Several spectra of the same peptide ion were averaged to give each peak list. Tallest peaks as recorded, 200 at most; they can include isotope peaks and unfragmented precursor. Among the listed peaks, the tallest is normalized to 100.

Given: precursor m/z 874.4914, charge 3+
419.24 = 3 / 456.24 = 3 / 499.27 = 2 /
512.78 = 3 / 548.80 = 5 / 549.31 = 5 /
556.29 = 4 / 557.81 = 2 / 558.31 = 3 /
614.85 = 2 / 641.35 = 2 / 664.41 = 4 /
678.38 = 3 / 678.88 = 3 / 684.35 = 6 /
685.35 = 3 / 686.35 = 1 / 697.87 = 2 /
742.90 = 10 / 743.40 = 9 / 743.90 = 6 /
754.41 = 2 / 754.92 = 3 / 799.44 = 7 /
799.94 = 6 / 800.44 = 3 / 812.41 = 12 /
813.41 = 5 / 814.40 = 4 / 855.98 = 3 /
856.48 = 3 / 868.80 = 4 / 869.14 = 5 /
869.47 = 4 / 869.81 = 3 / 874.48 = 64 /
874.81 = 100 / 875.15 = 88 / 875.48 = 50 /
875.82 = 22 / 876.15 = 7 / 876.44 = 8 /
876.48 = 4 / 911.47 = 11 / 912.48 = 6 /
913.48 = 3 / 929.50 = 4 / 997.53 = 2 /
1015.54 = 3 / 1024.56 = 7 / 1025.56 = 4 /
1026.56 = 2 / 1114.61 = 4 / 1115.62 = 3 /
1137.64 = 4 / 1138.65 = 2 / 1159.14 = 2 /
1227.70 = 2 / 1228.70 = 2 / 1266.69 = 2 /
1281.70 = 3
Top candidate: RPIPSIYSTVLQELLVQQHLMR
ID confidence: 99%
PTMs: none; Molecular formula: C118H197N33O32S; Backbone bonds with an ion: 12 of 21; Residues whose order the peaks leave open: R1-I6, Y7-T9, L20-R22
Annotation:
* 419.24 = y3
* 456.24 = y7^2
* 499.27 = b9-H2O^2
* 512.78 = y8^2
* 548.80 = b10-H2O^2
* 549.31 = b10-H2O^2 M+1
* 556.29 = y4
* 557.81 = b10^2
* 558.31 = b10^2 M+1
* 664.41 = b6
* 678.38 = b12^2
* 678.88 = b12^2 M+1
* 684.35 = y5
* 685.35 = y5 M+1
* 686.35 = y5 M+2
* 697.87 = y11^2
* 742.90 = b13^2
* 743.40 = b13^2 M+1
* 743.90 = b13^2 M+2
* 754.41 = y12^2
* 754.92 = y12^2 M+1
* 799.44 = b14^2
* 799.94 = b14^2 M+1
* 800.44 = b14^2 M+2
* 812.41 = y6
* 813.41 = y6 M+1
* 814.40 = y6 M+2
* 855.98 = b15^2
* 856.48 = b15^2 M+1
* 868.80 = prec-NH3^3
* 869.14 = prec-NH3^3 M+1
* 869.47 = prec-NH3^3 M+2
* 869.81 = prec-NH3^3 M+3
* 874.48 = prec^3
* 874.81 = prec^3 M+1
* 875.15 = prec^3 M+2
* 875.48 = prec^3 M+3
* 911.47 = y7
* 912.48 = y7 M+1
* 913.48 = y7 M+2
* 997.53 = b9-H2O
* 1015.54 = b9
* 1024.56 = y8
* 1025.56 = y8 M+1
* 1026.56 = y8 M+2
* 1114.61 = b10
* 1115.62 = b10 M+1
* 1137.64 = y9
* 1138.65 = y9 M+1
* 1227.70 = b11
* 1228.70 = b11 M+1
* 1266.69 = y10

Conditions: Species: Zea mays. Precursor fragmentation: CID.